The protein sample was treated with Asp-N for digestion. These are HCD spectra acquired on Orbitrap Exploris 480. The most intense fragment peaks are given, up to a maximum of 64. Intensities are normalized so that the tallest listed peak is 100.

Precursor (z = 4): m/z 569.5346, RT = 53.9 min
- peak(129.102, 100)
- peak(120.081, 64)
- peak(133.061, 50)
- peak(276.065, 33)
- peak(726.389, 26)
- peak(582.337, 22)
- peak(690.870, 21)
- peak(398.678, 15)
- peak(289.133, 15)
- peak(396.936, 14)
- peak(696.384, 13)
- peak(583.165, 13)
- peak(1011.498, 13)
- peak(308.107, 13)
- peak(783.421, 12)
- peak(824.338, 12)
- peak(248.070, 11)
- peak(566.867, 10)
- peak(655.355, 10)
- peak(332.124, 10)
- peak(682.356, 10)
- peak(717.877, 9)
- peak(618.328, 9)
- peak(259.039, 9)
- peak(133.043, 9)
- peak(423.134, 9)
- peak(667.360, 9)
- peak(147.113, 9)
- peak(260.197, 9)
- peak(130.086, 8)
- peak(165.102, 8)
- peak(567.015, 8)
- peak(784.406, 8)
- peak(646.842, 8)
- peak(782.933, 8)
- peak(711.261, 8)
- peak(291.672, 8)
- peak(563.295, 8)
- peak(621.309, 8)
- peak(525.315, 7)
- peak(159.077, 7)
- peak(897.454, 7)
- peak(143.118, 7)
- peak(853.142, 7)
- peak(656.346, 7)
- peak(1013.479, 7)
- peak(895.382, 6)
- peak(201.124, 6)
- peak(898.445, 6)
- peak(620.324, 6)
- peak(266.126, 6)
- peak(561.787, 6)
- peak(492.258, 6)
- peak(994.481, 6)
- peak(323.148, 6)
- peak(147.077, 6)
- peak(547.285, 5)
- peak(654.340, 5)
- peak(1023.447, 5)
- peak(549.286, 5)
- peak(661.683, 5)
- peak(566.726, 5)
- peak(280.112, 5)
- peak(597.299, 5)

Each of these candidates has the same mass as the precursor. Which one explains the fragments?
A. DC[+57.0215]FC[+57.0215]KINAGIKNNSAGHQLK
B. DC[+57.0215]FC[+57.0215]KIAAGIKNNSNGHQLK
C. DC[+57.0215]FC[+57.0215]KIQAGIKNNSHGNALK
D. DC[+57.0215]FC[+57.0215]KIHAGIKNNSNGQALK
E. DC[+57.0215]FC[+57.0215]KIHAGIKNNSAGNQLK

B

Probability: 0.99
Fragment ions:
ion	m/z
F immonium	120.081
y1-H2O	129.102
y1-NH3	130.086
C(cam) immonium	133.043
y1	147.113
a2	248.070
y2	260.197
internal HQ	266.126
b2	276.065
internal C[+57.0215]F-CO	280.112
internal C[+57.0215]K	289.133
y5++	291.672
internal C[+57.0215]F	308.107
internal GHQ	323.148
b3	423.134
y4	525.315
internal FC[+57.0215]KI	549.286
y10-NH3++	561.787
y5	582.337
b4	583.165
y17+++	618.328
y12-NH3++	646.842
y12++	655.355
y18+++	667.360
y13-NH3++	682.356
y13++	690.870
y6	696.384
b5	711.261
y14-NH3++	717.877
y14++	726.389
y15++	782.933
b6	824.338
b7	895.382
y8	897.454
y9-NH3	994.481
y9	1011.498
b9	1023.447